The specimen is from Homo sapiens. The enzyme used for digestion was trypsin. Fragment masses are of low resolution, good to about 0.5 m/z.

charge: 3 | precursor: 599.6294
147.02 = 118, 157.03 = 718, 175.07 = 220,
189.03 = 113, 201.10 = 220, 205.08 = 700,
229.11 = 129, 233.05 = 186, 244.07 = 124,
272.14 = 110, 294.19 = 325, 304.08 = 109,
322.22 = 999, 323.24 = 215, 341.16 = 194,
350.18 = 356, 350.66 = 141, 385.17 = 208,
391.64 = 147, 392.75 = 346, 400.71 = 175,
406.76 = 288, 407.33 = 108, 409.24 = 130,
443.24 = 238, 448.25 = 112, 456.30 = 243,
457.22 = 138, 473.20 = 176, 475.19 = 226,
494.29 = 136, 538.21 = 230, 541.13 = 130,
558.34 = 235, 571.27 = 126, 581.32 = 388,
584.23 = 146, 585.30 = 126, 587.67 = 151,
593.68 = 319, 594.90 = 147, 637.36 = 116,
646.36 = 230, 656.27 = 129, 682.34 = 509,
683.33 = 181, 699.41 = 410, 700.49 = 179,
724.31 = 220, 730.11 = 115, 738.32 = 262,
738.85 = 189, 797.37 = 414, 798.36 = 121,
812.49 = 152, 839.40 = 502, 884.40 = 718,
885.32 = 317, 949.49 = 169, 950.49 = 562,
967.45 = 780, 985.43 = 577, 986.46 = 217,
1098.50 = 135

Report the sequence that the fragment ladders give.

With a charge of 3+, the precursor at m/z 599.6294 amounts to 1795.866 Da as a neutral molecule.

The y ions, taken from the C-terminus, build up from water plus a proton (19.018):
y1 175.07: +156.05 = R
y2 322.22: +147.15 = F
y4 494.29: +172.07 = a gap, perhaps A + T, or D + G
y5 581.32: +87.03 = S
y6 682.34: +101.02 = T
y7 797.37: +115.03 = D
y8 884.40: +87.03 = S
y9 985.43: +101.03 = T
y10 1098.50: +113.07 = L/I
The last y ion falls 698.37 short of MH+, which corresponds to a gap of unknown composition

b series, N-terminal end first, starting from the mass of a proton (1.007):
b2 272.14: +271.13 = a gap, perhaps D + R
b3 385.17: +113.03 = L/I
b4 456.30: +71.13 = A
b5 584.23: +127.93 = K/Q
b6 699.41: +115.18 = D
b7 812.49: +113.08 = L/I

Reading, N- to C-terminus: <gap 271.13>LA(K/Q)DLTSDTS<gap 172.07>FR (unresolved stretches are given as masses). Read L as L or I.

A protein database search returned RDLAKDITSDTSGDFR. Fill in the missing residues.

RD accounts for the 271.13 gap (calc. 271.128).
GD accounts for the 172.07 gap (calc. 172.048).
Calculated mass 1795.870 Da; observed 1795.866 Da.

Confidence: very high, 99%
Fragment annotation: 175.07 [y1+], 244.07 [a2+], 272.14 [b2+], 322.22 [y2+], 350.18 [b6++], 385.17 [b3+], 406.76 [b7++], 456.30 [b4+], 494.29 [y4+], 558.34 [b10++], 581.32 [y5+], 584.23 [b5+], 593.68 [precursor-H2O+++], 682.34 [y6+], 683.33 [y6+ M+1], 699.41 [b6+], 700.49 [b6+ M+1], 738.32 [b14++], 797.37 [y7+], 798.36 [y7+ M+1], 812.49 [b7+], 884.40 [y8+], 885.32 [y8+ M+1], 985.43 [y9+], 986.46 [y9+ M+1], 1098.50 [y10+]